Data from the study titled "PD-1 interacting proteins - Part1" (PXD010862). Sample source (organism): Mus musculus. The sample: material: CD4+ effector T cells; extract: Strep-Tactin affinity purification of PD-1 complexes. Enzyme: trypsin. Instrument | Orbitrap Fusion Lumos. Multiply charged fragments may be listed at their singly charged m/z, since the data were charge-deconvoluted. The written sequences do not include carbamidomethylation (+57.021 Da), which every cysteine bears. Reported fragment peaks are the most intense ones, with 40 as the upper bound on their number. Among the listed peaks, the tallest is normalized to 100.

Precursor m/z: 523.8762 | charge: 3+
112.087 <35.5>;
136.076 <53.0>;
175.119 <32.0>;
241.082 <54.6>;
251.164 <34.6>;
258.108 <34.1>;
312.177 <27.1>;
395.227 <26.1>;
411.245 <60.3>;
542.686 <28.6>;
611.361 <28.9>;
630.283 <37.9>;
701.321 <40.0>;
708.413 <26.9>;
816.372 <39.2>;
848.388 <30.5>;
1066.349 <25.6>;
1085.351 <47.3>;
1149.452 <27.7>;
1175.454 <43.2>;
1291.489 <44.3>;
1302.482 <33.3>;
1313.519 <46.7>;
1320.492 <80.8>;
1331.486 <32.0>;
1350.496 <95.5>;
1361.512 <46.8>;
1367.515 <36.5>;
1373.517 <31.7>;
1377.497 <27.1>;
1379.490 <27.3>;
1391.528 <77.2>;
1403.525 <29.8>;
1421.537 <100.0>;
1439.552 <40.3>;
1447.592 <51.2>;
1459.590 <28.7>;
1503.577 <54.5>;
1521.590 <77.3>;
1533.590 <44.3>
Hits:
  QEYDESGPSIVHR with an iron(III) ion in place of three protons (+52.911 Da); the site is not settled, probable, 90%
Observed mass: 1568.607 Da
Assignments: y1 (175.119), y2 (312.177), y3 (411.245), y5 (611.361), y6 (708.413), y10 (1149.452), b2 (258.108), b2-NH3 (241.082), b12-H2O (1377.497), Imm-R-NH3 (112.087), Imm-Y (136.076)